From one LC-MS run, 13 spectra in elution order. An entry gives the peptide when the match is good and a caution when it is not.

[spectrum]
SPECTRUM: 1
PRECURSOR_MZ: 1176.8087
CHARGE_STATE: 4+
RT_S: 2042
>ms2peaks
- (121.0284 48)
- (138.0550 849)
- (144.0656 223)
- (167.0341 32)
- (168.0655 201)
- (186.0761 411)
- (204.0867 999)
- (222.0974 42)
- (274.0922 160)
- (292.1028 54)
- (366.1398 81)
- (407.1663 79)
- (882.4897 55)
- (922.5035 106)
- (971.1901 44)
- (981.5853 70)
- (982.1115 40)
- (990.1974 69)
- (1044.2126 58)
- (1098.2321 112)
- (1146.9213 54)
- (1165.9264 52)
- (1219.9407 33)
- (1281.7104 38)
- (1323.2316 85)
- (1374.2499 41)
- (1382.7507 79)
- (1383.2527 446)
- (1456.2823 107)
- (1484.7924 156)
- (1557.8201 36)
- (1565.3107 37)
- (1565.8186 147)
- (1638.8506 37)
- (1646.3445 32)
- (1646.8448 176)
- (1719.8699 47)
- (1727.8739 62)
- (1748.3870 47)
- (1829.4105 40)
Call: no confident match
Measured neutral mass: 4703.206 Da

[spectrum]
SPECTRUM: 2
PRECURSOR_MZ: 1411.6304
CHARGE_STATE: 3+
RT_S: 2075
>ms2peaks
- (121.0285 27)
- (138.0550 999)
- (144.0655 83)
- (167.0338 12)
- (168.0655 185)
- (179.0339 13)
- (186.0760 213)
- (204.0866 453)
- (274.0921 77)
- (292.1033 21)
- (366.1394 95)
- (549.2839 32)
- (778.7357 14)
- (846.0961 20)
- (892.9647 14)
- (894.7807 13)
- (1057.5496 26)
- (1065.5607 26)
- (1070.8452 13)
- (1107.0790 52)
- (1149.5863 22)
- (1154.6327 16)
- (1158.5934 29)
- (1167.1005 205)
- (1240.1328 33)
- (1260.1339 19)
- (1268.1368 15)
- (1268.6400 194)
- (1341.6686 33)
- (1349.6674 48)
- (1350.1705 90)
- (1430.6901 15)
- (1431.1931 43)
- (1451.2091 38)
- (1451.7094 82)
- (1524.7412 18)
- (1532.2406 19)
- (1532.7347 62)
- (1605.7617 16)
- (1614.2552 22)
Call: none found
Measured neutral mass: 4231.869 Da

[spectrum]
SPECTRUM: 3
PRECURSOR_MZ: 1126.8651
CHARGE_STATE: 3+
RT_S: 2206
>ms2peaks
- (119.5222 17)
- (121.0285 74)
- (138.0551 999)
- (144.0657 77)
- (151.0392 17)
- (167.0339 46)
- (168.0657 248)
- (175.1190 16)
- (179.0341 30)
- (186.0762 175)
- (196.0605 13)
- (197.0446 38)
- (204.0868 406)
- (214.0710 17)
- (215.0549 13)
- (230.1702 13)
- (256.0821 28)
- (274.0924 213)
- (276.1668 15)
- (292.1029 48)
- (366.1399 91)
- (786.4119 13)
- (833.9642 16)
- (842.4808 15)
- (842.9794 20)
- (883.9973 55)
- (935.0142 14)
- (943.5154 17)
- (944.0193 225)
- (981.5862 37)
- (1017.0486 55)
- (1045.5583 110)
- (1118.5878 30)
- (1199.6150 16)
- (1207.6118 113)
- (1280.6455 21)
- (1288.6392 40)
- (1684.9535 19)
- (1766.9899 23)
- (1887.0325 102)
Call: [+304.2071]-K[+304.2071]EDALNETR carrying about 1695 Da of N-glycan of unsettled composition (90%)
Measured neutral mass: 3377.573 Da
What each peak is: 138.0551 [ox HexNAc fragment] | 144.0657 [ox HexNAc fragment] | 168.0657 [ox HexNAc-2H2O] | 175.1190 [y1] | 186.0762 [ox HexNAc-H2O] | 204.0868 [ox HexNAc] | 274.0924 [ox NeuAc-H2O] | 276.1668 [y2] | 292.1029 [ox NeuAc] | 366.1399 [ox HexHexNAc] | 842.4808 [Y0^2] | 842.9794 [Y0^2 M+1] | 944.0193 [Y1^2] | 981.5862 [b3] | 1017.0486 [Y1+Fuc^2] | 1045.5583 [Y2^2] | 1118.5878 [Y2+Fuc^2] | 1207.6118 [Y4^2] | 1288.6392 [Y5^2] | 1887.0325 [Y1]

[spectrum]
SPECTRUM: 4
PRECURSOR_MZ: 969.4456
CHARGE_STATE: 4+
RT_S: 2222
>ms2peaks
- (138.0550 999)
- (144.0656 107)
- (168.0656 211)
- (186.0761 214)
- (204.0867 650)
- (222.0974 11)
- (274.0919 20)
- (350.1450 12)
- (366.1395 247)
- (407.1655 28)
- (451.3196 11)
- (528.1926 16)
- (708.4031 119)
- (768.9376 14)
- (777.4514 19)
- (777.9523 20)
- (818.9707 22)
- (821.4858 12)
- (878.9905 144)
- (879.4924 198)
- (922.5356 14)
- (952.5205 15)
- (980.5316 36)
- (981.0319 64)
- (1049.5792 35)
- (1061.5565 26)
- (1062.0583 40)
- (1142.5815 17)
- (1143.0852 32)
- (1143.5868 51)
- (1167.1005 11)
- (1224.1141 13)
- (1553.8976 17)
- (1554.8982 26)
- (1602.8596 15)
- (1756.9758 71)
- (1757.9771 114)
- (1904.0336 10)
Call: [+304.2071]-GGNVTLPC[+57.0215]K[+304.2071] carrying about 2321 Da of N-glycan of unsettled composition (90%)
Measured neutral mass: 3873.753 Da
What each peak is: 138.0550 [ox HexNAc fragment] | 144.0656 [ox HexNAc fragment] | 168.0656 [ox HexNAc-2H2O] | 186.0761 [ox HexNAc-H2O] | 204.0867 [ox HexNAc] | 366.1395 [ox HexHexNAc] | 451.3196 [y1] | 528.1926 [ox Hex2HexNAc] | 708.4031 [y3] | 777.4514 [Y0^2] | 777.9523 [Y0^2 M+1] | 821.4858 [y4] | 878.9905 [Y1^2] | 879.4924 [Y1^2 M+1] | 922.5356 [y5] | 980.5316 [Y2^2] | 981.0319 [Y2^2 M+1] | 1061.5565 [Y3^2] | 1062.0583 [Y3^2 M+1] | 1142.5815 [Y4^2] | 1143.0852 [Y4^2 M+1] | 1143.5868 [Y4^2 M+2] | 1553.8976 [Y0] | 1554.8982 [Y0 M+1] | 1756.9758 [Y1] | 1757.9771 [Y1 M+1]

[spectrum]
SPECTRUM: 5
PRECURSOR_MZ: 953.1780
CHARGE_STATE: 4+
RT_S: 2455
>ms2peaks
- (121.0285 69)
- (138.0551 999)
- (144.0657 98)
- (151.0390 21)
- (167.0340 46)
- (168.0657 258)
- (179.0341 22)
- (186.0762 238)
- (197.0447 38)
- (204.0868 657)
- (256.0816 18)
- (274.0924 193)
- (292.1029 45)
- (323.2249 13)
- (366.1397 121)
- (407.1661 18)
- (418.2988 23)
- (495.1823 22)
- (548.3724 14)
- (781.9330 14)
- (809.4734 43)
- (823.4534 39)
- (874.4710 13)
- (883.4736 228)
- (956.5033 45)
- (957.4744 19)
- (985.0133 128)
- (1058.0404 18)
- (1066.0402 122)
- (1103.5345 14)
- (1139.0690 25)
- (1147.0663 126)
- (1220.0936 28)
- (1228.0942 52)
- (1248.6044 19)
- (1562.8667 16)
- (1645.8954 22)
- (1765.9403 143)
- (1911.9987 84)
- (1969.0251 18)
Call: [+304.2071]-LYLDHNNLTR plus an N-glycan near 2247 Da; its composition is open (90%)
Measured neutral mass: 3808.683 Da
What each peak is: 138.0551 [ox HexNAc fragment] | 144.0657 [ox HexNAc fragment] | 168.0657 [ox HexNAc-2H2O] | 186.0762 [ox HexNAc-H2O] | 204.0868 [ox HexNAc] | 274.0924 [ox NeuAc-H2O] | 292.1029 [ox NeuAc] | 366.1397 [ox HexHexNAc] | 418.2988 [b1] | 781.9330 [Y0^2] | 809.4734 [b4] | 883.4736 [Y1^2] | 956.5033 [Y1+Fuc^2] | 985.0133 [Y2^2] | 1058.0404 [Y2+Fuc^2] | 1066.0402 [Y3^2] | 1147.0663 [Y4^2] | 1228.0942 [Y5^2] | 1562.8667 [Y0] | 1765.9403 [Y1] | 1911.9987 [Y1+Fuc] | 1969.0251 [Y2]

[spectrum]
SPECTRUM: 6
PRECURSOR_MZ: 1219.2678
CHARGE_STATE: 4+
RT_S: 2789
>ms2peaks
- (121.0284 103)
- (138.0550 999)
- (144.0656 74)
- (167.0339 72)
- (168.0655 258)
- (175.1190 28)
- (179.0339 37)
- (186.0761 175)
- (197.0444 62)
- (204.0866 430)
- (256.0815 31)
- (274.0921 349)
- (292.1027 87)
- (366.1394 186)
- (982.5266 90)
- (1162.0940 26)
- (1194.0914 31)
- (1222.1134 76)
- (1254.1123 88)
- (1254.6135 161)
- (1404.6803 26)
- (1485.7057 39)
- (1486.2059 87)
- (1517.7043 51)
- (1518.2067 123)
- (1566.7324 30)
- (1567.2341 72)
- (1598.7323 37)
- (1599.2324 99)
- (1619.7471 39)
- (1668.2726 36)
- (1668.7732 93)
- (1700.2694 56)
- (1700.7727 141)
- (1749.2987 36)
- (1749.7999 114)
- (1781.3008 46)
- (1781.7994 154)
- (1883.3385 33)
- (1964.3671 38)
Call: unassigned
Measured neutral mass: 4873.042 Da

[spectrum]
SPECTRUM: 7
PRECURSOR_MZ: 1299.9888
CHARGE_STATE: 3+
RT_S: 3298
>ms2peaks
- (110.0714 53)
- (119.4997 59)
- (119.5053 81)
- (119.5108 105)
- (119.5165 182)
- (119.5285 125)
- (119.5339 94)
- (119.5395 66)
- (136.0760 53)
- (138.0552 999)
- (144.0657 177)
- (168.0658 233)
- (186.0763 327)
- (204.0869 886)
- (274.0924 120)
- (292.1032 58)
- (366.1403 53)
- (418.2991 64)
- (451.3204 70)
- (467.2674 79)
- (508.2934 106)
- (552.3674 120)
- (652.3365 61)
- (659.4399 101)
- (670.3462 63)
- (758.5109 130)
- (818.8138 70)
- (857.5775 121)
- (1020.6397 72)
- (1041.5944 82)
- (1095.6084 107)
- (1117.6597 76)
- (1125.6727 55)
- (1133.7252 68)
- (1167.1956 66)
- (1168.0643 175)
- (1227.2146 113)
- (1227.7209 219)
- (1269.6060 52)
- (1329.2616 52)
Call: [+304.2071]-LLQVVYLHSNNITK[+304.2071] carrying about 1648 Da of N-glycan of unsettled composition (90%)
Measured neutral mass: 3896.945 Da
What each peak is: 110.0714 [immonium H] | 136.0760 [immonium Y] | 138.0552 [ox HexNAc fragment] | 144.0657 [ox HexNAc fragment] | 168.0658 [ox HexNAc-2H2O] | 186.0763 [ox HexNAc-H2O] | 204.0869 [ox HexNAc] | 366.1403 [ox HexHexNAc] | 418.2991 [b1] | 451.3204 [y1] | 552.3674 [y2] | 659.4399 [b3] | 758.5109 [b4] | 857.5775 [b5] | 1020.6397 [b6] | 1125.6727 [Y0^2] | 1133.7252 [b7] | 1227.2146 [Y1^2] | 1227.7209 [Y1^2 M+1]

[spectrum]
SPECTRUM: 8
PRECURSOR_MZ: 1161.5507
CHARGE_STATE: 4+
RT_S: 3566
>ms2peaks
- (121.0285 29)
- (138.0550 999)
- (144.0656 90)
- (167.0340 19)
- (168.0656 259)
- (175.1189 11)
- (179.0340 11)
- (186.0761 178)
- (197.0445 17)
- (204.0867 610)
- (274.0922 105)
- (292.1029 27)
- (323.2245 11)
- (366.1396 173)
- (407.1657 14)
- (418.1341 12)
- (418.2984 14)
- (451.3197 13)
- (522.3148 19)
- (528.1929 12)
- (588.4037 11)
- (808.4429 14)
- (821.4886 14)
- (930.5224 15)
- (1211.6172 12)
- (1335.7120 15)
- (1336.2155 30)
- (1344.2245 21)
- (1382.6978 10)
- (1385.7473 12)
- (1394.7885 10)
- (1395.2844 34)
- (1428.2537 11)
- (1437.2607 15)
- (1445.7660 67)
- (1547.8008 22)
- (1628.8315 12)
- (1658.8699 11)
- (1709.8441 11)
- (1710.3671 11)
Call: [+304.2071]-LGLSFNSISAVDN[+1954.7036]GSLANTPHLR at M+1 (90%)
Chemical formula: C186[13C]7H314N38[15N]2O90
Intensity explained: 88%
Measured neutral mass: 4642.174 Da (M+1 peak)
What each peak is: 138.0550 [ox HexNAc fragment] | 144.0656 [ox HexNAc fragment] | 168.0656 [ox HexNAc-2H2O] | 175.1189 [y1] | 186.0761 [ox HexNAc-H2O] | 204.0867 [ox HexNAc] | 274.0922 [ox NeuAc-H2O] | 292.1029 [ox NeuAc] | 366.1396 [ox HexHexNAc] | 418.2984 [b1] | 522.3148 [y4] | 528.1929 [ox Hex2HexNAc] | 588.4037 [b3] | 808.4429 [y7] | 1344.2245 [Y0^2] | 1445.7660 [Y1^2]

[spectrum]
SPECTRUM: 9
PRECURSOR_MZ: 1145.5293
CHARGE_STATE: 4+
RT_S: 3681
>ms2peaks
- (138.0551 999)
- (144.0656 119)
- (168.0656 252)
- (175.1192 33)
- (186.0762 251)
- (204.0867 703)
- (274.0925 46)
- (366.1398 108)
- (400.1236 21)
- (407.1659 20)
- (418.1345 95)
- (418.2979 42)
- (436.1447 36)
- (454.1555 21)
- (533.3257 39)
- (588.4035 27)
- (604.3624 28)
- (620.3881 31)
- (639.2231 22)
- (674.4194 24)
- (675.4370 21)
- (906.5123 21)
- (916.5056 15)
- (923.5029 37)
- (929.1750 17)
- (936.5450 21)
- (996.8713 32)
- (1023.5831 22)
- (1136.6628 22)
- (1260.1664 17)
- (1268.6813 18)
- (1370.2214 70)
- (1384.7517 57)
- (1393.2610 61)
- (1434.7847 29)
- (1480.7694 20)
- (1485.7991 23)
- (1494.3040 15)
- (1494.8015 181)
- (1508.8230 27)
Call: [+304.2071]-LDAPTNLQFVN[+2042.7196]ETDSTVLVR (90%)
Chemical formula: C183[13C]7H309N33[15N]2O93
Precursor error: +3.9 ppm
Intensity explained: 75%
Measured neutral mass: 4578.088 Da
What each peak is: 138.0551 [ox HexNAc fragment] | 144.0656 [ox HexNAc fragment] | 168.0656 [ox HexNAc-2H2O] | 175.1192 [y1] | 186.0762 [ox HexNAc-H2O] | 204.0867 [ox HexNAc] | 274.0925 [ox NeuAc-H2O] | 366.1398 [ox HexHexNAc] | 418.2979 [b1] | 533.3257 [b2] | 604.3624 [b3] | 674.4194 [y6] | 916.5056 [b6] | 1268.6813 [Y0^2] | 1370.2214 [Y1^2]

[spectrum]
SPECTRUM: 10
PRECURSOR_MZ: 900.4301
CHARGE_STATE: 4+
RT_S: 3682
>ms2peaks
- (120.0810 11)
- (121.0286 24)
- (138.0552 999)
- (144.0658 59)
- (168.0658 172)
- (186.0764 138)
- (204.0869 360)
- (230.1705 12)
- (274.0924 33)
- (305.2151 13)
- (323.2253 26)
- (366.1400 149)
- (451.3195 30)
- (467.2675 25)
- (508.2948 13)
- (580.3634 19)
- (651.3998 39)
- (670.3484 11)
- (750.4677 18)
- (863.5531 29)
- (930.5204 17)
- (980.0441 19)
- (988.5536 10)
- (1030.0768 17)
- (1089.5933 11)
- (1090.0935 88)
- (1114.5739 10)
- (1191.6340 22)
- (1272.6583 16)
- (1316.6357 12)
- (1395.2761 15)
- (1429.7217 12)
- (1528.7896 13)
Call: [+304.2071]-N[+1622.5816]MTLFSDLVAEK[+304.2071] (90%)
Chemical formula: C138[13C]14H250N20[15N]4O71S
Precursor error: +4.2 ppm
Intensity explained: 89%
Measured neutral mass: 3597.691 Da
What each peak is: 120.0810 [immonium F] | 138.0552 [ox HexNAc fragment] | 144.0658 [ox HexNAc fragment] | 168.0658 [ox HexNAc-2H2O] | 186.0764 [ox HexNAc-H2O] | 204.0869 [ox HexNAc] | 305.2151 [whole tag] | 366.1400 [ox HexHexNAc] | 451.3195 [y1] | 580.3634 [y2] | 651.3998 [y3] | 750.4677 [y4] | 863.5531 [y5] | 988.5536 [Y0^2] | 1090.0935 [Y1^2] | 1191.6340 [Y2^2] | 1272.6583 [Y3^2]

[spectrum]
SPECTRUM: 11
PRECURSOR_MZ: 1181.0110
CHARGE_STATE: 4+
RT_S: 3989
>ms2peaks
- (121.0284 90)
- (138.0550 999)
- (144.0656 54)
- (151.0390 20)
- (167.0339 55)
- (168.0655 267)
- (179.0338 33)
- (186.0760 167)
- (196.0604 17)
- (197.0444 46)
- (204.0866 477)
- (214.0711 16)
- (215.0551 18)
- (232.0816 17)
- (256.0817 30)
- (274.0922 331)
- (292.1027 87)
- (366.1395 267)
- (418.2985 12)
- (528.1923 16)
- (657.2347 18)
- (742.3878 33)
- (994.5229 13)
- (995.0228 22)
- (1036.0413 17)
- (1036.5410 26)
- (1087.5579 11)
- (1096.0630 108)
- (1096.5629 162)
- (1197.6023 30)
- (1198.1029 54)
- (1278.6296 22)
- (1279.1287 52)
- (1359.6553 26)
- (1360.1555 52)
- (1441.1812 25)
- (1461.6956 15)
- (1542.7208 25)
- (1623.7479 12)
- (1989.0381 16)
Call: unknown
Measured neutral mass: 4720.015 Da

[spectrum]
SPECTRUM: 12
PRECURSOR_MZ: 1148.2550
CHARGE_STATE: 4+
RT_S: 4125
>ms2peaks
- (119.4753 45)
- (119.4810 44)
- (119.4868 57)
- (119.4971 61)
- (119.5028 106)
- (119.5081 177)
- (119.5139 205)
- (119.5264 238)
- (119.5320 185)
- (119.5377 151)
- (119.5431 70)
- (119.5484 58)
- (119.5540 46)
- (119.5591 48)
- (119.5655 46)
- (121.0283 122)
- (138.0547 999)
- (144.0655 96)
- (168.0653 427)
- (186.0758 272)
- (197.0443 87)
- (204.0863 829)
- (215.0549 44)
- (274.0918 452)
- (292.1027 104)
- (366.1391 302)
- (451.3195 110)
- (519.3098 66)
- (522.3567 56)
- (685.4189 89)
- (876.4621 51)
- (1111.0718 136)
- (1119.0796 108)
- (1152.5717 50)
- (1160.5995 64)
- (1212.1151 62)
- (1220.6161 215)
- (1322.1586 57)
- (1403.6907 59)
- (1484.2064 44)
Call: [+304.2071]-VDLEDFENNTAYAK[+304.2071], glycosylated (about 2353 Da of glycan, composition uncertain) (90%)
Measured neutral mass: 4588.991 Da
What each peak is: 138.0547 [ox HexNAc fragment] | 144.0655 [ox HexNAc fragment] | 168.0653 [ox HexNAc-2H2O] | 186.0758 [ox HexNAc-H2O] | 204.0863 [ox HexNAc] | 366.1391 [ox HexHexNAc] | 451.3195 [y1] | 519.3098 [b2] | 522.3567 [y2] | 685.4189 [y3] | 876.4621 [b5] | 1119.0796 [Y0^2] | 1152.5717 [b7] | 1220.6161 [Y1^2] | 1322.1586 [Y2^2] | 1484.2064 [Y4^2]

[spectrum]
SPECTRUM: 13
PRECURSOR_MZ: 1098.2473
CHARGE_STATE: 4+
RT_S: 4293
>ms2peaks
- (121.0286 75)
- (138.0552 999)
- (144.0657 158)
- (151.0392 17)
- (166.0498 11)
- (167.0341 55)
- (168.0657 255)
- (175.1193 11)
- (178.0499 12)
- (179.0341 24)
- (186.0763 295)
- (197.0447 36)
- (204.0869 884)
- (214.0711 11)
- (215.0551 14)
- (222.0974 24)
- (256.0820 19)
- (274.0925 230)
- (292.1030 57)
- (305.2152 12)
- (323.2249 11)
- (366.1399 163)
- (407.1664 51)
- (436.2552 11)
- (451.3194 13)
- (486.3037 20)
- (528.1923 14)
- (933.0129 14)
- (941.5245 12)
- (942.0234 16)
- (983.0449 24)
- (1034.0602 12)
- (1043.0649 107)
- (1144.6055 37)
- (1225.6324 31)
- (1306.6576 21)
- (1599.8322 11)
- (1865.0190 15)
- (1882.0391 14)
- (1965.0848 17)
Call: [+304.2071]-MIEN[+2506.9202]GSLSFLPTLR at M+1 (90%)
Chemical formula: C175[13C]7H299N27[15N]2O91S
Intensity explained: 88%
Measured neutral mass: 4388.960 Da (M+1 peak)
What each peak is: 138.0552 [ox HexNAc fragment] | 144.0657 [ox HexNAc fragment] | 168.0657 [ox HexNAc-2H2O] | 175.1193 [y1] | 186.0763 [ox HexNAc-H2O] | 204.0869 [ox HexNAc] | 274.0925 [ox NeuAc-H2O] | 292.1030 [ox NeuAc] | 305.2152 [whole tag] | 366.1399 [ox HexHexNAc] | 436.2552 [b1] | 486.3037 [y4] | 528.1923 [ox Hex2HexNAc] | 941.5245 [Y0^2] | 942.0234 [Y0^2 M+1] | 1043.0649 [Y1^2] | 1144.6055 [Y2^2] | 1225.6324 [Y3^2] | 1306.6576 [Y4^2] | 1882.0391 [Y0]

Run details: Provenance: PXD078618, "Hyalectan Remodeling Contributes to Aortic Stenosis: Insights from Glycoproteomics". The sample comes from Homo sapiens. Glycoproteomic profiling of human aortic valve leaflets to study extracellular matrix and proteoglycan (hyalectan) remodeling in calcific aortic valve disease. Control valves from transplant donors were compared with noncalcified and calcified regions of diseased valves, multiplexed by TMTpro labelling with a pooled reference channel. Sample details: material: aortic valve leaflet; extract: guanidine HCl extract, glycopeptide enriched (HILIC-Z); multiplexed groups: control valve, noncalcified and calcified regions of diseased valve, pooled reference. The digestion used trypsin. Instrument: Orbitrap Ascend (fragmentation by HCD).